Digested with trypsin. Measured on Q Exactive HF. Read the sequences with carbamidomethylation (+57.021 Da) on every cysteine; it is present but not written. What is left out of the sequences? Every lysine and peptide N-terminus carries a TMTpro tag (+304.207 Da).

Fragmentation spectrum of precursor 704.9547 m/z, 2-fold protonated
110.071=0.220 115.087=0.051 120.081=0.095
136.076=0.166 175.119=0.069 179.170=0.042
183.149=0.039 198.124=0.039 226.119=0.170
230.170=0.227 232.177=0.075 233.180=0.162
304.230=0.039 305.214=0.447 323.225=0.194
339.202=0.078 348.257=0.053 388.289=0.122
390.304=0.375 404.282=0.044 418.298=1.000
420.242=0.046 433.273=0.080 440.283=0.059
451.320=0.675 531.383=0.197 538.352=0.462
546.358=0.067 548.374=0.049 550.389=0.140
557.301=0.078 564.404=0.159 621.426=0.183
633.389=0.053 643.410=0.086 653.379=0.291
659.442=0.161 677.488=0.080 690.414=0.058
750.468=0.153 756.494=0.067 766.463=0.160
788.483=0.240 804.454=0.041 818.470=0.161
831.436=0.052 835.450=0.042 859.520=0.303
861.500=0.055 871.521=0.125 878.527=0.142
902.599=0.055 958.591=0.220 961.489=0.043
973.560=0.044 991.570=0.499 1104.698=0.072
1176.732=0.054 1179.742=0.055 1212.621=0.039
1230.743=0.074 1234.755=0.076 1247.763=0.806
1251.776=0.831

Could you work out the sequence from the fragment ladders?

The neutral mass calculated from the precursor m/z 704.9547 and charge 2+ is 1407.895 Da.

For the y series, read from the C-terminus and start from water plus a proton (19.018):
y1 451.320: +432.302 = K(+304.21)
y2 550.389: +99.069 = V
y3 621.426: +71.037 = A
y4 750.468: +129.042 = E
y5 878.527: +128.059 = Q
Gap from the last y ion to MH+: 530.38 = possibly L/I + L/I, after taking off the terminal +304.21

The b ladder begins at 1.007 (a proton) and is read from the N-terminus:
b1 418.298: +417.291 = L/I with the terminal +304.21
b2 531.383: +113.085 = L/I
b3 659.442: +128.059 = Q
b4 788.483: +129.041 = E
b5 859.520: +71.037 = A
b6 958.591: +99.071 = V
Going from the last b ion to the whole peptide (MH+ minus water): 432.30 = K(+304.21)

The peptide LLQEAVK is the match, with a theoretical mass of 1407.895 Da. These steps cannot tell L from I.

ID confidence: 0.99
Peak identities:
305.214	cleaved tag
390.304	a1+
418.298	b1+
451.320	y1+
531.383	b2+
550.389	y2+
621.426	y3+
659.442	b3+
750.468	y4+
788.483	b4+
859.520	b5+
861.500	y5-NH3+
878.527	y5+
958.591	b6+
Probably co-isolated: QISGQYSGSPQLLK/3 at m/z 705.41, with b2+ 546.358, y2+ 564.404, b3+ 633.389, y3+ 677.488, b4+ 690.414, b5+ 818.470, y5+ 902.599, b9+ 1212.621